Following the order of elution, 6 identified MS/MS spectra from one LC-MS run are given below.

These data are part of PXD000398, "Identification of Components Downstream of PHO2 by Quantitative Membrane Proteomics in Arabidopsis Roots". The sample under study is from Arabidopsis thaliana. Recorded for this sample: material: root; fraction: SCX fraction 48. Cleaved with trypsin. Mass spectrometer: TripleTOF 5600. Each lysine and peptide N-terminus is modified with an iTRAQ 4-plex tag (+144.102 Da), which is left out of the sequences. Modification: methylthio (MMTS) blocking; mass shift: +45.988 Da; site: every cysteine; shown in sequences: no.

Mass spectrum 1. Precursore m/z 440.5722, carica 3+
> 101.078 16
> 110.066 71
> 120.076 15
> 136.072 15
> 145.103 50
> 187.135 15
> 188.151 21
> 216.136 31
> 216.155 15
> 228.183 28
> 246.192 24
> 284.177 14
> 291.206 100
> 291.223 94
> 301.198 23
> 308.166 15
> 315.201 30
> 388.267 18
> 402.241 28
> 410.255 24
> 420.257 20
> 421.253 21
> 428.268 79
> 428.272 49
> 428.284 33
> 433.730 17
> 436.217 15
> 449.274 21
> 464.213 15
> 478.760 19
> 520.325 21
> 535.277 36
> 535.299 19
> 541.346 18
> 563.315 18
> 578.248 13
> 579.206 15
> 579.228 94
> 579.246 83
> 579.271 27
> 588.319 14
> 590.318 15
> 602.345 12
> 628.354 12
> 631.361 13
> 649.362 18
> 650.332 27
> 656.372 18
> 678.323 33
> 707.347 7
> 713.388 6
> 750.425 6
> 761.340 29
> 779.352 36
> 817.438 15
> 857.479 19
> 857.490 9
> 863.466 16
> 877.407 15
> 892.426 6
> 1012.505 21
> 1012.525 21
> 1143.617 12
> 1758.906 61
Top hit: AVCDVTLHK
Estimated probability: 90%
Competing matches: none found
Mods: only the fixed ones
Explained intensity: 15%
Bond coverage: 4 of 8
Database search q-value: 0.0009
Fragment matches: 188.15: a1, 428.27: y2, 436.22: a3, 464.21: b3, 579.25: b4, 761.34: b6-H2O, 779.35: b6, 892.43: b7

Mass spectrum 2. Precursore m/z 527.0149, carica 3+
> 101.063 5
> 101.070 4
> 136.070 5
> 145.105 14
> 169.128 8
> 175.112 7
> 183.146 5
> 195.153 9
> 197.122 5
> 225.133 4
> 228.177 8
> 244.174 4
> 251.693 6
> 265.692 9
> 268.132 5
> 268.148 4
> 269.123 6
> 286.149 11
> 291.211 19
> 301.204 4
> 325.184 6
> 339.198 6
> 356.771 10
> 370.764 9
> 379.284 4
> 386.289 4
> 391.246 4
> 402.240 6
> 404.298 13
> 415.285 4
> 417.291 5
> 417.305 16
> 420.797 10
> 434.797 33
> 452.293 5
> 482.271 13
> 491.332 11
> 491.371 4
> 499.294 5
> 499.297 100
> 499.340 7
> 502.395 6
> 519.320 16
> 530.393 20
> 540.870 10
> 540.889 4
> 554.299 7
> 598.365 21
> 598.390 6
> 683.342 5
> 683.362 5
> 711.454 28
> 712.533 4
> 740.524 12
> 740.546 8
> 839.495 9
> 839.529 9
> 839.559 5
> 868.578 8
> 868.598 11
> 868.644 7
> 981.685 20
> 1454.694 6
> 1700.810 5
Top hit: KIPLQLVPVQR
Estimated probability: 99%
Competing matches: none found
Mods: only the fixed ones
Explained intensity: 54%
Bond coverage: 7 of 10
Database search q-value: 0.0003
Fragment matches: 101.07: imm. Q, 286.15: y2-NH3, 325.18: internal PVQ, 370.76: b4^2, 402.24: y3, 417.31: b1, 434.80: b5^2, 482.27: y4-NH3, 491.33: b6^2, 499.30: y4, 502.40: a2, 530.39: b2, 540.87: b7^2, 598.37: y5, 711.45: y6, 712.53: a4, 740.52: b4, 839.50: y7, 868.58: b5, 981.69: b6

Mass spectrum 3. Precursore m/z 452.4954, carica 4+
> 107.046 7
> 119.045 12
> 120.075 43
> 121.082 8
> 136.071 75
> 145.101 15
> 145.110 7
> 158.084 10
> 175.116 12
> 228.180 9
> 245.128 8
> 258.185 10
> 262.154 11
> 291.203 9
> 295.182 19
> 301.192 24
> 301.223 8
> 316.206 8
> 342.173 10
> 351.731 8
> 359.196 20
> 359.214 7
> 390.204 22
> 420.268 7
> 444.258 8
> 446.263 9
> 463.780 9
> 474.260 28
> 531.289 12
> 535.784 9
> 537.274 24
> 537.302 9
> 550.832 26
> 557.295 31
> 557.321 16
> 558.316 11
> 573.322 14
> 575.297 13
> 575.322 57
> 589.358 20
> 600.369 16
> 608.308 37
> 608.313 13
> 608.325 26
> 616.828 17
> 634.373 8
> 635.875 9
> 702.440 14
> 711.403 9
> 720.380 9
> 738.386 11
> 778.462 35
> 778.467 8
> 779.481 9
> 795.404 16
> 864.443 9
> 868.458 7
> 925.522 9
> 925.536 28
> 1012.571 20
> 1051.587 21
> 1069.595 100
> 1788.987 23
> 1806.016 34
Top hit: LSETYGSFFKPSR
Estimated probability: 99%
Competing matches: none found
Mods: only the fixed ones
Explained intensity: 36%
Bond coverage: 9 of 12
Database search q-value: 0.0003
Fragment matches: 145.11: tag ion, 175.12: y1, 245.13: y2-NH3, 262.15: y2, 316.21: y4^2, 342.17: y3-NH3, 474.26: b3, 557.30: b4-H2O, 575.32: b4, 608.31: y9-NH3^2, 616.83: y9^2, 720.38: b5-H2O, 738.39: b5, 778.47: y5, 795.40: b6, 925.54: y6, 1012.57: y7, 1051.59: y8-H2O, 1069.60: y8

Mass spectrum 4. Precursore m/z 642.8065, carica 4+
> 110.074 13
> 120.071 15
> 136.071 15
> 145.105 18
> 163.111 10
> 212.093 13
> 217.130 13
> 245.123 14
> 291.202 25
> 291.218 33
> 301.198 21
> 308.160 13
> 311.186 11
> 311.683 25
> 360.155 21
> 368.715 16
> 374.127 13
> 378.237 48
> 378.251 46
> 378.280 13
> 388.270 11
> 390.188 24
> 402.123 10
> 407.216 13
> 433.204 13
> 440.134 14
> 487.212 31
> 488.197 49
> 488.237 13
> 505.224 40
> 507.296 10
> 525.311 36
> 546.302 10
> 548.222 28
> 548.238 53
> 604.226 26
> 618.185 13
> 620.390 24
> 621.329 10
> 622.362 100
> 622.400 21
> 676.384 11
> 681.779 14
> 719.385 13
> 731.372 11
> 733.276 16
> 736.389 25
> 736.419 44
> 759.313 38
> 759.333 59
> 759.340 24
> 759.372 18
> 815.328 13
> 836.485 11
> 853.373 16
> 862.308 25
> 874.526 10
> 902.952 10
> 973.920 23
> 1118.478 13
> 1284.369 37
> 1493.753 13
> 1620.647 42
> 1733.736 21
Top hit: HHDPNPFDEEEEIVNPFSK
Estimated probability: 90%
Competing matches: none found
Mods: only the fixed ones
Explained intensity: 31%
Bond coverage: 8 of 18
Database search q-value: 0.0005
Fragment matches: 110.07: imm. H, 291.22: y1, 311.68: y4^2, 360.16: internal PFD, 368.72: y5^2, 378.25: y2, 507.30: y3-H2O, 525.31: y3, 622.36: y4, 681.78: b10^2, 719.39: y5-NH3, 736.42: y5, 973.92: b15^2, 1620.65: b12, 1733.74: b13

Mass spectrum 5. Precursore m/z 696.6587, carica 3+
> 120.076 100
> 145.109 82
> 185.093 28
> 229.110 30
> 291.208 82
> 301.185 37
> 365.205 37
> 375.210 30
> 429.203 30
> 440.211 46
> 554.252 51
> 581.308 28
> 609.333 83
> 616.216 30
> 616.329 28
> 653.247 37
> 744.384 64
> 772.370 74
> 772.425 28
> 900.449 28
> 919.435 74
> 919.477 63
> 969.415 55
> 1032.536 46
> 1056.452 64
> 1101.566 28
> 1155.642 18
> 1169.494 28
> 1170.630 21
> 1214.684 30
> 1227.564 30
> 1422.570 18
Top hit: YGPFYFISGNEDNCK
Estimated probability: 90%
Competing matches: none found
Mods: only the fixed ones
Explained intensity: 36%
Bond coverage: 6 of 14
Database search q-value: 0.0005
Fragment matches: 145.11: tag ion, 291.21: y1, 440.21: y2, 554.25: y3, 772.37: b5, 919.44: b6, 1032.54: b7, 1101.57: b8-H2O, 1169.49: y9

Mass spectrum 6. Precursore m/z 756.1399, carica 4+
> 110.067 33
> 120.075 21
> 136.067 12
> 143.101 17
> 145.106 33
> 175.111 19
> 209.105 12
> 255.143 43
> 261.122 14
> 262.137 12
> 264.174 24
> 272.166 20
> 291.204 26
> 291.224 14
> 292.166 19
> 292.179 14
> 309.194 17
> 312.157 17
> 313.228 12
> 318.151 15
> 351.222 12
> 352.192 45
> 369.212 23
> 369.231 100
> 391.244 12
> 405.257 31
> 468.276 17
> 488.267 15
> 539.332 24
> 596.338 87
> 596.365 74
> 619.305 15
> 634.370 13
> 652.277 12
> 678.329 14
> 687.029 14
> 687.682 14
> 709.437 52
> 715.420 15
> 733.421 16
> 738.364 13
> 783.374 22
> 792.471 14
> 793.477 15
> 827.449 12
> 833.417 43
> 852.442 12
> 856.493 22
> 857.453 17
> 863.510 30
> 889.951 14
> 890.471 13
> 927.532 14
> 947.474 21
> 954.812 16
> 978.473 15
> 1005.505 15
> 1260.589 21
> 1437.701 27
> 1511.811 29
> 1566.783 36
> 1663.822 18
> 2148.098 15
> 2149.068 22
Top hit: FIPSNTFAHYDQVLDTTAM[Oxidation]LGAVPPR
Estimated probability: 90%
Competing matches: none found
Mods: oxidation on M19
Explained intensity: 32%
Bond coverage: 8 of 25
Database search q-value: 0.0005
Fragment matches: 255.14: y2-NH3, 292.18: b1, 318.15: internal M[Oxidation]LG, 352.19: y3-NH3, 369.23: y3, 405.26: b2, 539.33: y5, 709.44: y7, 783.37: b12^2, 792.47: y8-CH4SO, 863.51: y9-CH4SO, 1005.51: b8-NH3, 1260.59: y23^2, 1437.70: b11, 2149.07: b18-NH3